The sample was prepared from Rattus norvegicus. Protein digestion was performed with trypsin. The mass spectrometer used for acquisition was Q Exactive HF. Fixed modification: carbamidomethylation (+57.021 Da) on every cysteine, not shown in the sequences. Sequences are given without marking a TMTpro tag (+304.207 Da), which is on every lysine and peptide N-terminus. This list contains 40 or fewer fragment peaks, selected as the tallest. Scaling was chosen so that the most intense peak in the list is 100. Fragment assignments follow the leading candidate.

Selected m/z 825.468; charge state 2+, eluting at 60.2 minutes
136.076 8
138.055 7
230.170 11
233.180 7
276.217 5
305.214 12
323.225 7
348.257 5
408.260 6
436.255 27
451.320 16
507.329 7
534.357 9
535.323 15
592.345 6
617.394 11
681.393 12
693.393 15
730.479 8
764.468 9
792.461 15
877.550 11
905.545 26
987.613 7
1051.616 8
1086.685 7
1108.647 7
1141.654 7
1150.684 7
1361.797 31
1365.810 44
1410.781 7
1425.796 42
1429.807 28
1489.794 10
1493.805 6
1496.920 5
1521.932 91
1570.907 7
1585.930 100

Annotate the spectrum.
whole tag (305.214), a1 (408.260), b1 (436.255), y1 (451.320), a2 (507.329), y2-CH4SO (534.357), b2 (535.323), b3 (592.345), y3-CH4SO (681.393), b4 (693.393), a5 (764.468), b5 (792.461), a6 (877.550), b6 (905.545), y7-CH4SO (1051.616), y8-CH4SO (1150.684)

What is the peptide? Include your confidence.
MVGTVIM(ox)M(ox)K, firm

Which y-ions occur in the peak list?
y1.

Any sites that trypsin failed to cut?
It has none.

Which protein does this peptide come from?
Visinin-like protein 1 (Vsnl1, P62762), residues 131 to 139.

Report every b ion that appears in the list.
b1, b2, b3, b4, b5 and b6.